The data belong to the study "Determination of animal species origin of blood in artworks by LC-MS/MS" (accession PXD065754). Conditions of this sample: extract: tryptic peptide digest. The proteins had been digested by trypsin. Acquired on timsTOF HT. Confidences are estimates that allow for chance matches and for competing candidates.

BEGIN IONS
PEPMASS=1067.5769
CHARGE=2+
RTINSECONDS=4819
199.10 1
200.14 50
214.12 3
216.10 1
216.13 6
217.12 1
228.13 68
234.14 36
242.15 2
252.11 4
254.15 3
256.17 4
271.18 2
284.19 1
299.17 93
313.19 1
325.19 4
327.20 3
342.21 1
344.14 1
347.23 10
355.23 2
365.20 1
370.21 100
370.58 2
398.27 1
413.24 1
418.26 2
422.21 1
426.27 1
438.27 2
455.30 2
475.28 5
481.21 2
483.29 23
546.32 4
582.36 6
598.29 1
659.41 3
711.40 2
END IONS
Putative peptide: (+57.02)-VAAALVEAVNHIDDIAGALSK
Confidence: 0.75
Next best: another sequence or form, 0.25
Neutral mass: 2133.139 Da
Interpreted peaks: 200.14 -> a2, 214.12 -> internal-VN, 216.13 -> y2-H2O, 217.12 -> y2-NH3, 228.13 -> b2, 234.14 -> y2, 242.15 -> internal-IAG, 252.11 -> internal-NH, 256.17 -> internal-AAL, 271.18 -> a3, 299.17 -> b3, 313.19 -> internal-IAGA, 327.20 -> internal-AAAL, 344.14 -> internal-IDD, 347.23 -> y3, 355.23 -> internal-AALV, 370.21 -> b4, 413.24 -> internal-ALVE, 418.26 -> y4, 422.21 -> internal-AVNH, 455.30 -> a5, 475.28 -> y5, 483.29 -> b5, 546.32 -> y6, 582.36 -> b6, 659.41 -> y7, 711.40 -> b7